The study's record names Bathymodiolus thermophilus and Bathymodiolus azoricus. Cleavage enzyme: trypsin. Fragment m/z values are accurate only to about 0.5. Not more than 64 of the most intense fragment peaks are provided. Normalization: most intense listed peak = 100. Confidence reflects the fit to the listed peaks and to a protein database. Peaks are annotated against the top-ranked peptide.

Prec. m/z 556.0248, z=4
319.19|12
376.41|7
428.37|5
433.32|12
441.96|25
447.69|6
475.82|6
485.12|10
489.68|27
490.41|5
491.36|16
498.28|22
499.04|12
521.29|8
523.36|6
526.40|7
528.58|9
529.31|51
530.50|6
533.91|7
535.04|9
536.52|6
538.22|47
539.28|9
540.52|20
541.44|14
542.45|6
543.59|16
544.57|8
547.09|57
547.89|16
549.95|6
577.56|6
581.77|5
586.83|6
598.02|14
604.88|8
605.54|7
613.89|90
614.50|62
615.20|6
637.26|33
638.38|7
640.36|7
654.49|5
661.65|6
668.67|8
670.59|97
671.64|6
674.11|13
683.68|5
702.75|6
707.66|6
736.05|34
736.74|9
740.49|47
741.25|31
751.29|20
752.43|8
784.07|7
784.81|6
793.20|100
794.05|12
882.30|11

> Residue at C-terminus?
It is lysine (K).

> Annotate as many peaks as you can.
540.52 = y10++; 613.89 = y11++ +F; 670.59 = y12++ +L; 736.05 = y13++ +M; 793.20 = y14++ +N; 529.31 = y14+++; 538.22 = b5; 637.26 = b6 +V; 319.19 = b6++; 751.29 = b7 +N; 882.30 = b8 +M; 441.96 = b8++; 498.28 = b9++ +L; 539.28 = b5 isotope; 638.38 = b6 isotope; 752.43 = b7 isotope

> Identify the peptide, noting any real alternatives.
HLGDDVNMLFSLADKTTTDK, probability 0.99

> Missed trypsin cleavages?
The missed-cleavage count is 1, with no cut after K15.

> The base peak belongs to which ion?
m/z 793.20 represents y14++, namely the last 14 residues (NMLFSLADKTTTDK), charge 2+.

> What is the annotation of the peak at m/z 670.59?
The peak at m/z 670.59 is y12++: the last 12 residues (LFSLADKTTTDK), charge 2+.